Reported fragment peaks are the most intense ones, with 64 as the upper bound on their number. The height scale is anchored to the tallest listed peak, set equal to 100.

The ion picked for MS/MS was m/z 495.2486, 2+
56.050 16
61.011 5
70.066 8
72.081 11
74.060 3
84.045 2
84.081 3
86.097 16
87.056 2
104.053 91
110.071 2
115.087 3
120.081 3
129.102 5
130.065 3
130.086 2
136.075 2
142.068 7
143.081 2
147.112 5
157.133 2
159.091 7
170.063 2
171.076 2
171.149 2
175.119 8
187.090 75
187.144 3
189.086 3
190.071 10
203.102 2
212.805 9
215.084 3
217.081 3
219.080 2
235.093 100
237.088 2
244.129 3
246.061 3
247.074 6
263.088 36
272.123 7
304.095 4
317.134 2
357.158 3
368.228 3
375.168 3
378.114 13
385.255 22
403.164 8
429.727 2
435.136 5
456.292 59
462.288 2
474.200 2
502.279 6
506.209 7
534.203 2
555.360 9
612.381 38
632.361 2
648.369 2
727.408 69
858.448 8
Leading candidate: MMDGVAPLR
Est. probability: 99%
Mods: none
Elemental formula: C41H72N12O12S2
Calculated mass: 988.4834 Da
Explained intensity: 71%
Bond coverage: 7 of 8
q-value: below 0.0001
From protein: Fatty acid synthase subunit beta, fungi type (CNAG_02099, J9VVH4)
Protein positions: 1379-1387
Observed mass: 988.483 Da
Peak annotations:
- 70.066: P immonium
- 72.081: V immonium
- 86.097: L/I immonium
- 104.053: M immonium
- 175.119: y1
- 219.080: internal MD-CO
- 235.093: a2
- 247.074: internal MD
- 263.088: b2
- 272.123: internal DGV
- 304.095: internal MDG
- 368.228: y3-NH3
- 378.114: b3
- 385.255: y3
- 403.164: internal MDGV
- 429.727: y8²⁺
- 435.136: b4
- 456.292: y4
- 506.209: a5
- 534.203: b5
- 555.360: y5
- 612.381: y6
- 727.408: y7
- 858.448: y8

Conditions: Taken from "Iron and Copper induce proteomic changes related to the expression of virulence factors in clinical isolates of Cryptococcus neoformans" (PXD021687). The material is from Cryptococcus neoformans VNI. Conditions of this sample: strain: clinical isolate 2807 (VNI); material: cytoplasmic protein extract of yeast cells; medium: minimal medium. Cleaved with trypsin. Instrument used: Q Exactive HF.